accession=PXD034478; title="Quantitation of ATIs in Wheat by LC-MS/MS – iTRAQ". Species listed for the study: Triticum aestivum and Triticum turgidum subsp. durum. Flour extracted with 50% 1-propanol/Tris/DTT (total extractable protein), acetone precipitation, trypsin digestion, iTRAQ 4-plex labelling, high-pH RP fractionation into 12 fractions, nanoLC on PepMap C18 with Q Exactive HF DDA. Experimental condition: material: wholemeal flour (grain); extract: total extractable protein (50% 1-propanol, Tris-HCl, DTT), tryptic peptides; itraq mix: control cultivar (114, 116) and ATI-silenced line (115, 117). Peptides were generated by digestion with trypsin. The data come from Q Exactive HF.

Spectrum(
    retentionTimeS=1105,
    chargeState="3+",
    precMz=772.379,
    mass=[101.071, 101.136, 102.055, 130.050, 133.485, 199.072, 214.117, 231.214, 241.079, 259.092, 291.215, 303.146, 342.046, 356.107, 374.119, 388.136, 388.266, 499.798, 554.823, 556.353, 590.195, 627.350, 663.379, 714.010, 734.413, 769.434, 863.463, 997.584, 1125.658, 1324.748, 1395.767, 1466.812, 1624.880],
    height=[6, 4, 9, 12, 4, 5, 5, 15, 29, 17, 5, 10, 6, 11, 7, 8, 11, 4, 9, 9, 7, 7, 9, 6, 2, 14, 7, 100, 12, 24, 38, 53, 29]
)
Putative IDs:
* (ac)-SEEDSTSAAAAQQPTSRPAPK(itraq4)	almost certain, 99%
Modified residues: acetylation on the N-terminus and an iTRAQ 4-plex tag on K21
Explained intensity: 87%
Stretches of unproven order: D4-S5, P14-R17, P18-A19
Fragment assignments: y1 +K(itraq4) at 291.215, y2 +P at 388.266, y4 +PA at 556.353, y8 at 997.584, y9 +Q at 1125.658, y10++ +Q at 627.350, y11 +A at 1324.748, y12 +A at 1395.767, y13 +A at 1466.812, y14++ +A at 769.434, y15 +S at 1624.880, y16++ +T at 863.463, b1 +(ac)-S at 130.050, b2 +E at 259.092, b3 +E at 388.136, b5 +DS at 590.195, y9-NH3++ at 554.823, b2-H2O at 241.079, a1 at 102.055, internal AAA at 214.117, internal EED-H2O at 356.107, internal EED at 374.119, Imm-Q at 101.071